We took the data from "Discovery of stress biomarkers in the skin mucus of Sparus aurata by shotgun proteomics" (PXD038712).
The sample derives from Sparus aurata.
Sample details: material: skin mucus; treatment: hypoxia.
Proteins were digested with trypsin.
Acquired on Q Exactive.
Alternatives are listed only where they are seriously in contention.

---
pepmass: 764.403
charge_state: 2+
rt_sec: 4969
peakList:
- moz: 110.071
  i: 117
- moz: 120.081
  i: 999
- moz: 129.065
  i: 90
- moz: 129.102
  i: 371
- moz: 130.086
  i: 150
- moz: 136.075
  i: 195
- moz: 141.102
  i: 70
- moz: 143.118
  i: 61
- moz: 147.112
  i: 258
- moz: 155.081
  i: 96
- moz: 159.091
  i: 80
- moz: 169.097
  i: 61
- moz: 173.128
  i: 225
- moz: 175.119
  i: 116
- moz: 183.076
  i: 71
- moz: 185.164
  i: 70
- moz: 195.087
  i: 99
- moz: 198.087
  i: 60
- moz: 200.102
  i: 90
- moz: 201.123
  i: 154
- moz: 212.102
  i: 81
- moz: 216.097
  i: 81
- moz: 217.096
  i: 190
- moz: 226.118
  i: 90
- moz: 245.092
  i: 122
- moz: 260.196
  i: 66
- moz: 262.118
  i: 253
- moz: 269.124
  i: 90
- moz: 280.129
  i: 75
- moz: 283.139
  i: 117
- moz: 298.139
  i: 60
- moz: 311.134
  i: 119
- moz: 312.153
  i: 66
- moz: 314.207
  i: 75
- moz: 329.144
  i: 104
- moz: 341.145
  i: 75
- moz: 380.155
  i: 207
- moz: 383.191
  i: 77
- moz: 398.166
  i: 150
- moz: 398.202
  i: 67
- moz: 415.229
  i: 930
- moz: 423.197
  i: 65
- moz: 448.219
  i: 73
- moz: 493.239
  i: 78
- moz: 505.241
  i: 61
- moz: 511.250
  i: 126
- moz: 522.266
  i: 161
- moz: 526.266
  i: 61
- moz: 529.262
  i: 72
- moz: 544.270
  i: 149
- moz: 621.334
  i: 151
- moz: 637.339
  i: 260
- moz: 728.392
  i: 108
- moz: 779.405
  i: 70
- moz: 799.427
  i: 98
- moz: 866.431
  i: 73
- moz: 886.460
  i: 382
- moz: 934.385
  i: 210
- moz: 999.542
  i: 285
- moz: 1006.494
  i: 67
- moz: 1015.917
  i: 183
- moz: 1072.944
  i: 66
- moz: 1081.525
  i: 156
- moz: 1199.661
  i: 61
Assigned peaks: {"147.112": "y1 +K", "415.229": "y4 +PGN", "544.270": "y5 +E", "728.392": "y7 +AI", "799.427": "y8 +A", "886.460": "y9 +S", "999.542": "y10 +I", "1199.661": "y12 +SL", "329.144": "b3 +EAQ", "529.262": "b5 +SL", "129.102": "y1-H2O", "130.086": "y1-NH3", "398.202": "y4-NH3", "183.076": "b2-H2O", "311.134": "b3-H2O", "398.166": "b4-H2O", "511.250": "b5-H2O", "269.124": "int. PGN", "314.207": "int. SLI"}
First choice: EAQSLISAAIEPGNK
Probability correct: 99%
Modifications: none
Theoretical neutral mass: 1526.7940 Da
Matched intensity: 38%
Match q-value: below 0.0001
Source protein: Serine and arginine rich splicing factor 11 (SRSF11, A0A671Z3N8)
Residues: 200-214
Observed mass: 1526.791 Da
Order taken from the database: E1-Q3, S4-L5, A9-I10, P12-N14